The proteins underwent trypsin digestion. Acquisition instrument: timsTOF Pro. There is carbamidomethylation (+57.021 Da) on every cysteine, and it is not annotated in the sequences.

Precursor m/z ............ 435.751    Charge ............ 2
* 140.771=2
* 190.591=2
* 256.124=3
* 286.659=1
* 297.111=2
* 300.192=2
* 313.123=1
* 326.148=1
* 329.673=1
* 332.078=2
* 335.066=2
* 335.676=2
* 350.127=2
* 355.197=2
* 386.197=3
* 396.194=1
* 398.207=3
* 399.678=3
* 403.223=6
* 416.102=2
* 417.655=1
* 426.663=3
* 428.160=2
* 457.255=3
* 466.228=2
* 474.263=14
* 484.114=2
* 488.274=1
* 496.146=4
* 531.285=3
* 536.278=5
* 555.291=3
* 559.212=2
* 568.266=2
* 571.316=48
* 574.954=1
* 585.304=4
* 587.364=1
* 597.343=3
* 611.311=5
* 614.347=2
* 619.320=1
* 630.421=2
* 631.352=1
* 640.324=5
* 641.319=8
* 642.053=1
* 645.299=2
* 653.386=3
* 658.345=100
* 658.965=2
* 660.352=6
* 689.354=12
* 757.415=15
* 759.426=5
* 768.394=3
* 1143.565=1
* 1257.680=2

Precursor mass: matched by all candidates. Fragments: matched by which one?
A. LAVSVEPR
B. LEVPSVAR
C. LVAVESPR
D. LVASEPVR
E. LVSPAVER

The answer is E. b and y ions matched: 1 for A, 1 for B, 3 for C, 3 for D and 7 for E.

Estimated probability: 99%
Peaks accounted for: b(3) 300.192, y(6)++ 329.673, int. VSPA 355.197, y(3)-NH3 386.197, y(3) 403.223, y(4) 474.263, y(5) 571.316, y(6)-NH3 641.319, y(6) 658.345, y(7) 757.415